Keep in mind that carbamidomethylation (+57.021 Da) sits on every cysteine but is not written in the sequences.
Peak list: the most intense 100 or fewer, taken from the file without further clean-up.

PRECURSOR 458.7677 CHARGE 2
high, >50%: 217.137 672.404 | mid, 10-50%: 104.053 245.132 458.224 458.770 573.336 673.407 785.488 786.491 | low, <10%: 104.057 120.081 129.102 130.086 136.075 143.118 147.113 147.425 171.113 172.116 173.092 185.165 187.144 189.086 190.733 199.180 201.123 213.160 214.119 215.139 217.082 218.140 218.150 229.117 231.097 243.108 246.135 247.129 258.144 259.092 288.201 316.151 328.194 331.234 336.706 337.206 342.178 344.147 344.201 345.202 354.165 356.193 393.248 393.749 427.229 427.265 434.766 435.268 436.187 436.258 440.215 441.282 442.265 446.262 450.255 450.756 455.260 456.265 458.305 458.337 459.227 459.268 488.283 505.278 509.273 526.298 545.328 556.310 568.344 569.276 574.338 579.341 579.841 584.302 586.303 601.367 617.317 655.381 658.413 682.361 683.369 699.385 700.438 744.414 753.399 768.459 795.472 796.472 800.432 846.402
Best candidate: MLVNQLAK
Confidence: near certain
Modifications: none; Formula: C40H73N11O11S; Precursor error: -0.4 ppm; Matched intensity: 84%; Residues whose order the peaks leave open: N4-Q5
Ion assignments: 147.113 -> y1+ | 218.150 -> y2+ | 331.234 -> y3+ | 573.336 -> y5+ | 672.404 -> y6+ | 336.706 -> y6++ | 785.488 -> y7+ | 393.248 -> y7++ | 245.132 -> b2+ | 344.201 -> b3+ | 586.303 -> b5+ | 699.385 -> b6+ | 129.102 -> y1-H2O+ | 130.086 -> y1-NH3+ | 201.123 -> y2-NH3+ | 441.282 -> y4-H2O+ | 442.265 -> y4-NH3+ | 556.310 -> y5-NH3+ | 655.381 -> y6-NH3+ | 328.194 -> y6-NH3++ | 768.459 -> y7-NH3+ | 569.276 -> b5-NH3+ | 682.361 -> b6-NH3+ | 753.399 -> b7-NH3+ | 217.137 -> a2+ | 450.255 -> p-NH3++ | 458.770 -> p++ | 185.165 -> LV-CO internal | 213.160 -> LV internal | 214.119 -> VN internal | 243.108 -> NQ internal | 342.178 -> VNQ internal | 356.193 -> NQL internal | 427.229 -> NQLA internal | 455.260 -> LVNQ internal | 104.053 -> Imm-M | 218.140 -> a2+ M+1 | 246.135 -> b2+ M+1 | 337.206 -> y6++ M+1 | 345.202 -> b3+ M+1 | 393.749 -> y7++ M+1 | 450.756 -> p-NH3++ M+1 | 456.265 -> LVNQ internal M+1 | 459.268 -> p++ M+1 | 574.338 -> y5+ M+1 | 673.407 -> y6+ M+1 | 786.491 -> y7+ M+1

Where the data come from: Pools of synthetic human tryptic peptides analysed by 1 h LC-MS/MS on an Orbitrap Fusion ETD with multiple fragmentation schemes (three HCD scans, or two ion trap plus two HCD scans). Sample conditions: run type: standard. Tandem mass spectra were obtained by HCD. Source: synthetic peptides.